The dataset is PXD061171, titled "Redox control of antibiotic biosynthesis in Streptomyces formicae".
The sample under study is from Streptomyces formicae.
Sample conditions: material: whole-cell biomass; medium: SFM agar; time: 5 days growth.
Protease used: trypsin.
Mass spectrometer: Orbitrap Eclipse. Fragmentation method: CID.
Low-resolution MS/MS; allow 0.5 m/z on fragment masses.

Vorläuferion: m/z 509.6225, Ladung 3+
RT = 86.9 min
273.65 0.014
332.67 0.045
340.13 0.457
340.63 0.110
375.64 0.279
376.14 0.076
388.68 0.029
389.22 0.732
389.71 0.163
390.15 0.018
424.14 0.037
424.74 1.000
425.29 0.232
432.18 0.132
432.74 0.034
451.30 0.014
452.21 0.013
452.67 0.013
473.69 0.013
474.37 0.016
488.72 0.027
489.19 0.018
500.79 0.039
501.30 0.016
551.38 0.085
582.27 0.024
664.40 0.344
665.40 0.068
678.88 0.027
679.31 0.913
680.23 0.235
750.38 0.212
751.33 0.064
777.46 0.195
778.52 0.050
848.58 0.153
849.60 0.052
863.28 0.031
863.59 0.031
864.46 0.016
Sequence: (tmtpro)-FVLIAPDEYR (confidence 99%)
Chemical formula: C66[13C]7H112N14[15N]2O19
Explained intensity: 84%
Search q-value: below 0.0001
Measured neutral mass: 1525.846 Da
Order not shown by the fragments: F1-V2, D7-R10
Peak identities:
273.65 0.014 = ?
332.67 0.045 = ?
340.13 0.457 = y5++
340.63 0.110 = ?
375.64 0.279 = y6++
376.14 0.076 = ?
388.68 0.029 = ?
389.22 0.732 = b4++
389.71 0.163 = ?
390.15 0.018 = ?
424.14 0.037 = ?
424.74 1.000 = b5++
425.29 0.232 = ?
432.18 0.132 = y7++
432.74 0.034 = ?
451.30 0.014 = ?
452.21 0.013 = ?
452.67 0.013 = ?
473.69 0.013 = ?
474.37 0.016 = ?
488.72 0.027 = y8++
489.19 0.018 = ?
500.79 0.039 = ?
501.30 0.016 = ?
551.38 0.085 = b2+
582.27 0.024 = y4+
664.40 0.344 = b3+
665.40 0.068 = b3+ M+1
678.88 0.027 = ?
679.31 0.913 = y5+
680.23 0.235 = y5+ M+1
750.38 0.212 = y6+
751.33 0.064 = y6+ M+1
777.46 0.195 = b4+
778.52 0.050 = b4+ M+1
848.58 0.153 = b5+
849.60 0.052 = b5+ M+1
863.28 0.031 = y7+
863.59 0.031 = ?
864.46 0.016 = ?